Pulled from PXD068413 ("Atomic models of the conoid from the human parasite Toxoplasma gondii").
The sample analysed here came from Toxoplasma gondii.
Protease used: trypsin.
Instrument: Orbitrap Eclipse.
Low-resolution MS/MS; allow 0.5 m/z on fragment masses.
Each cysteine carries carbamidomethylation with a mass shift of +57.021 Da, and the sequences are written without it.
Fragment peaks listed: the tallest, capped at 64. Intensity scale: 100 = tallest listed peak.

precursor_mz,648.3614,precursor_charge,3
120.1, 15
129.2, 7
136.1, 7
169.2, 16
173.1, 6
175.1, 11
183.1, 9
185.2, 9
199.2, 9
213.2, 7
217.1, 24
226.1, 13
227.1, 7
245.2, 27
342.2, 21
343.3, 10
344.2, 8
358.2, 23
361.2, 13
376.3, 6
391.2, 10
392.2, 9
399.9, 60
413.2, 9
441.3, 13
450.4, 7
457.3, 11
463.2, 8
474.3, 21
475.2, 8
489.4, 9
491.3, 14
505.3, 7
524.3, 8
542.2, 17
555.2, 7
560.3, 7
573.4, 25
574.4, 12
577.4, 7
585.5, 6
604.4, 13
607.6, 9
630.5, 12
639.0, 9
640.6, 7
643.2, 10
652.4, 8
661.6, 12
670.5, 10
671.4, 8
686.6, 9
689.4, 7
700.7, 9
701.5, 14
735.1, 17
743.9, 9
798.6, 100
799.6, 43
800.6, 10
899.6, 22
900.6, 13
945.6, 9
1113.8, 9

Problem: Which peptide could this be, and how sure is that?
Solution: IMLVFPEDVTPQVLVSR 0.99

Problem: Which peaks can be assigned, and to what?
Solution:
- 120.1: imm. F
- 175.1: y1
- 217.1: a2
- 245.2: b2
- 358.2: b3
- 361.2: y3
- 399.9: y7^2
- 441.3: y8-H2O^2
- 450.4: y8^2
- 457.3: b4
- 474.3: y4
- 475.2: y4 iso1
- 573.4: y5
- 574.4: y5 iso1
- 604.4: b5
- 661.6: y12-H2O^2
- 670.5: y12^2
- 701.5: y6
- 743.9: y13^2
- 798.6: y7
- 799.6: y7 iso1
- 899.6: y8
- 900.6: y8 iso1
- 945.6: b8
- 1113.8: y10

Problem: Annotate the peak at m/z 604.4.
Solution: The peak at m/z 604.4 comes from b5, that is, the first 5 residues (IMLVF), charge 1+.

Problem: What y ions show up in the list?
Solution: y1, y3, y4, y5, y6, y7, y8, y10, y12 and y13.

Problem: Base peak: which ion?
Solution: The ion y7 accounts for m/z 798.6: the last 7 residues (PQVLVSR), charge 1+.

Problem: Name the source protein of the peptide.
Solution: Rhoptry kinase family protein ROP39 (TGRH88_068790, A0A7J6K2L2), residues 314 to 330.